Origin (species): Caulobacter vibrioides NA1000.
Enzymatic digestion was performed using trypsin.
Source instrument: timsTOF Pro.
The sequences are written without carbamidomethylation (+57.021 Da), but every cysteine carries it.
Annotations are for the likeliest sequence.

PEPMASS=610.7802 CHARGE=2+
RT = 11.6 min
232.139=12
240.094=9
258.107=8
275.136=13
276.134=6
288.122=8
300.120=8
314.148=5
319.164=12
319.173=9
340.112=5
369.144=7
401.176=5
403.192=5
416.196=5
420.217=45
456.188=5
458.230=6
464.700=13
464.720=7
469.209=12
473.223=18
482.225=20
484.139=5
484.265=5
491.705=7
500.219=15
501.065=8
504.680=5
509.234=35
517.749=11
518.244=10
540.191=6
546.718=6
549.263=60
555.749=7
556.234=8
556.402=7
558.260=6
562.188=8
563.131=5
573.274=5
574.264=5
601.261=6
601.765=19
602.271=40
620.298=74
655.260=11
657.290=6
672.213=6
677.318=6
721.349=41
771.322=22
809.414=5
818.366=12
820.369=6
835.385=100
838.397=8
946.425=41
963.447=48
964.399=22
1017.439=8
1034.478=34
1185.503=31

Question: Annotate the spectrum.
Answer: 232.139 = y(2) +GR, 319.173 = y(3) +S, 420.217 = y(4) +T, 549.263 = y(5) +E, 620.298 = y(6) +A, 721.349 = y(7) +T, 835.385 = y(8) +N, 963.447 = y(9) +Q, 482.225 = y(9)²⁺, 1034.478 = y(10) +A, 517.749 = y(10)²⁺, 258.107 = b(3) +DAA, 500.219 = b(5) +QN, 601.261 = b(6) +T, 403.192 = y(4)-NH3, 818.366 = y(8)-NH3, 946.425 = y(9)-NH3, 473.223 = y(9)-H2O²⁺, 509.234 = y(10)-NH3²⁺, 240.094 = b(3)-H2O, 369.144 = b(4)-NH3, 655.260 = b(7)-NH3, 601.765 = precursor-H2O²⁺, 602.271 = precursor-NH3²⁺, 314.148 = internal-AQN

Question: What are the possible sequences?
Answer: DAAQNTAETSGR - 99%

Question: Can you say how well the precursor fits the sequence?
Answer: We calculate m/z 610.7787, so the error is +2.4 ppm.

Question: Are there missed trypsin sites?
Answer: None.

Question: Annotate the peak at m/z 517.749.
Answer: m/z: 517.749 | Ion: y(10)²⁺ | Description: the last 10 residues (AQNTAETSGR), charge 2+

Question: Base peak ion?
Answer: The peak at m/z 835.385 is assigned to y(8), which represents the last 8 residues (NTAETSGR), charge 1+.